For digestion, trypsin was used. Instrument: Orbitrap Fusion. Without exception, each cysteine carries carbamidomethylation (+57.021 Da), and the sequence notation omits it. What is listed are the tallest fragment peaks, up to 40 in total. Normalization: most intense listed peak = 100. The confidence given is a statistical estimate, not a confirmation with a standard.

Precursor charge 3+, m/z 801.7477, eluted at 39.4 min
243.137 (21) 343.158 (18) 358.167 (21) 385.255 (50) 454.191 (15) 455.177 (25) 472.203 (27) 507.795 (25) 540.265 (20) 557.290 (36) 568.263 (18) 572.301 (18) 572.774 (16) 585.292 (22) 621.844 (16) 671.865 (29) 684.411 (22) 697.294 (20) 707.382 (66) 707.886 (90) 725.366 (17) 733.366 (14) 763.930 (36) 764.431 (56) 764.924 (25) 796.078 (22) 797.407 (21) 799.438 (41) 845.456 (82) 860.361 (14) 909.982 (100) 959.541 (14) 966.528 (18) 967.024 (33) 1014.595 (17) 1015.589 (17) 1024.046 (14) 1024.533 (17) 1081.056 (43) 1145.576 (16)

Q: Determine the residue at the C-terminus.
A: R (arginine).

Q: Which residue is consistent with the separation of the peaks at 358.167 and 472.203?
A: The gap amounts to 114.036; the matching residue is asparagine (N) at residue mass 114.043.

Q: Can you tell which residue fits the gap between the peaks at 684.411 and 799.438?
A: The gap amounts to 115.027; the matching residue is aspartate (D) at residue mass 115.027.

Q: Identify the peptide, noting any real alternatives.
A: IEDNLEYIATVETIDNGKPIR - 0.99

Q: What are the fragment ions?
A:
243.137: b2
343.158: internal DNL
358.167: b3
385.255: y3
454.191: b4-H2O
455.177: b4-NH3
472.203: b4
557.290: a5
568.263: b5-NH3
585.292: b5
671.865: y12^2
684.411: y6
697.294: b6-NH3
707.382: y13^2
707.886: y13^2 M+1
763.930: y14^2
764.431: y14^2 M+1
796.078: p-NH3^3
799.438: y7
845.456: y15^2
860.361: b7-NH3
909.982: y16^2
966.528: y17^2
967.024: y17^2 M+1
1081.056: y19^2
1145.576: y20^2

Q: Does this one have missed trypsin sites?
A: None were missed.